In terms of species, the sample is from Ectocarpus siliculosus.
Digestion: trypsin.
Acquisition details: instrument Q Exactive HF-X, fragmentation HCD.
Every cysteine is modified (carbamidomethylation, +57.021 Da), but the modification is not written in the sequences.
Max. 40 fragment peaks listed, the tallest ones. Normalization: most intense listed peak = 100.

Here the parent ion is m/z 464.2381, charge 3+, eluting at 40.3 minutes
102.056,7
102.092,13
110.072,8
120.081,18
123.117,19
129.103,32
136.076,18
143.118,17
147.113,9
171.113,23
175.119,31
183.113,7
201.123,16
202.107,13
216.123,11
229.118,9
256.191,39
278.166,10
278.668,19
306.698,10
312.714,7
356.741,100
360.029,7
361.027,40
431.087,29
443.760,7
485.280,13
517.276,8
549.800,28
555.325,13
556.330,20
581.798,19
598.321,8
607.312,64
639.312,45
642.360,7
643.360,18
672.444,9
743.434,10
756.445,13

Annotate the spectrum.
y1: 175.119
y7^2: 443.760
y8^2: 517.276
y9^2: 581.798
y10^2: 639.312
b2: 229.118
y8-CH4SO^2: 485.280
y9-CH4SO^2: 549.800
y10-CH4SO^2: 607.312
a2: 201.123
E immonium: 102.056

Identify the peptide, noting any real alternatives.
IDEM[+15.9949]ELVVRDR
Probability correct: 0.99

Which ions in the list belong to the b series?
b2.

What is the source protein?
AAA+ ATPase domain-containing protein (Esi_0031_0072, D8LKV9), residues 20 to 30.

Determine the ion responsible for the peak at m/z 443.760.
The peak at m/z 443.760 is y7^2: the last 7 residues (ELVVRDR), charge 2+.

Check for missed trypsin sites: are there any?
Yes, 1: after R9.